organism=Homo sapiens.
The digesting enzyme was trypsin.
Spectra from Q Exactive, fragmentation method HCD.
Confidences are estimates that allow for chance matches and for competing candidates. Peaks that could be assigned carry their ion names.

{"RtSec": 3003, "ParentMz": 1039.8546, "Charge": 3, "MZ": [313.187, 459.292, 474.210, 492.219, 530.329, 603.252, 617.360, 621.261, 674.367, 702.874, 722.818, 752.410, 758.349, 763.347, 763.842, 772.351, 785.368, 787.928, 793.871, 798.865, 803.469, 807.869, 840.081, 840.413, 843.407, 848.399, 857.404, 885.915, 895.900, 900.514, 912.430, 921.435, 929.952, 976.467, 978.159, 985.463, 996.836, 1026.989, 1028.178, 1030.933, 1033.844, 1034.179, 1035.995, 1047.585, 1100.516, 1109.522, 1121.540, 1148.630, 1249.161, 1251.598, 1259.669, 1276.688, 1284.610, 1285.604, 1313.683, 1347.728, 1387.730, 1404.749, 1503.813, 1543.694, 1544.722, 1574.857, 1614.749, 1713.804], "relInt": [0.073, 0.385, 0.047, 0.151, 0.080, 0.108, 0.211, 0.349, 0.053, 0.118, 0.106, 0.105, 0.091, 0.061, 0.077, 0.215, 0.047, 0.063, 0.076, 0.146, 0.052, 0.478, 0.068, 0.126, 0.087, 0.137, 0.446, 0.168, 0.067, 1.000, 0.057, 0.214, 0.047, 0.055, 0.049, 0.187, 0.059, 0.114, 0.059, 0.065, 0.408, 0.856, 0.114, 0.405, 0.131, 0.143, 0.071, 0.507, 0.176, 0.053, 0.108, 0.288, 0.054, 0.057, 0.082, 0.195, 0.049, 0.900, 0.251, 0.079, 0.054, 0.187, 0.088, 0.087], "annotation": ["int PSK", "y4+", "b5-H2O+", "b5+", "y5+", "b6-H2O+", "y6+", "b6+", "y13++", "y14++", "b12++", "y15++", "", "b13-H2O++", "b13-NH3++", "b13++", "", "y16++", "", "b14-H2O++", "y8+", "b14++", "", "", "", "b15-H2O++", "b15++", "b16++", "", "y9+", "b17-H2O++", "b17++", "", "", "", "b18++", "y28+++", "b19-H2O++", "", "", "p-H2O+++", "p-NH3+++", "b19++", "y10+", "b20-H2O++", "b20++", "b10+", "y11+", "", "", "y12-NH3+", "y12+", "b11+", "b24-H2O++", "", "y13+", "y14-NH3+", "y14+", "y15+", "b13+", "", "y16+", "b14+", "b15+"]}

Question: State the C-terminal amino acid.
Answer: K, that is, lysine.

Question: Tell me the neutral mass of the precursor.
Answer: By the relation M = (m/z − 1.00728) × 3, M is 3116.542 Da.

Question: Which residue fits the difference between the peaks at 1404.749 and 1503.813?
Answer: The two peaks differ by 99.064; this matches valine (V), residue mass 99.068.

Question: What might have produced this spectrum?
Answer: EGPAHEPKFQYC(cam)VAVGAQTFPSVSAPSKK, 0.99